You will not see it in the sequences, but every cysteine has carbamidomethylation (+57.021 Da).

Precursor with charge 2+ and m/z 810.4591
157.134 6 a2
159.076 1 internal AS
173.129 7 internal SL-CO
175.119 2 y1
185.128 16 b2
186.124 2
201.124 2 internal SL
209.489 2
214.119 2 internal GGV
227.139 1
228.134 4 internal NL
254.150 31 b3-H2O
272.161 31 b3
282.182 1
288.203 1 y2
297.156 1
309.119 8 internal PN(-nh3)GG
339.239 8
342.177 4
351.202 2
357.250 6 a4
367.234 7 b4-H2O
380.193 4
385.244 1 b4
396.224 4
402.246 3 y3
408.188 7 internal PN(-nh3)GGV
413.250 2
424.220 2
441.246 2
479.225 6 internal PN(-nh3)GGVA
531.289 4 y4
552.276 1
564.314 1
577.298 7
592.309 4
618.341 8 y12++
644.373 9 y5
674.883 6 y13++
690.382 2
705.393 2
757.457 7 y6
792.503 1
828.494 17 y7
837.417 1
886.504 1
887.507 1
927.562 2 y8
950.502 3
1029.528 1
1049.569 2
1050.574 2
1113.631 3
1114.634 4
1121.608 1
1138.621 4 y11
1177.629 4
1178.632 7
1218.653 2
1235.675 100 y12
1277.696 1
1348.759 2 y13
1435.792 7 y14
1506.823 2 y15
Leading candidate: IASLPN(-nh3)GGVALLENLR
Confidence: medium
Precursor neutral mass: 1618.904 Da

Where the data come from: The sample is from Synechocystis sp. PCC 6803 substr. GT-I. The sample: strain: PCC 6803 substrain GT-I; material: cells; medium: BG-11; setting: turbidostat photobioreactor, artificial day-night light regime, 7% CO2. Proteins were cut into peptides with trypsin. Which instrument and fragmentation? Q Exactive HF and HCD.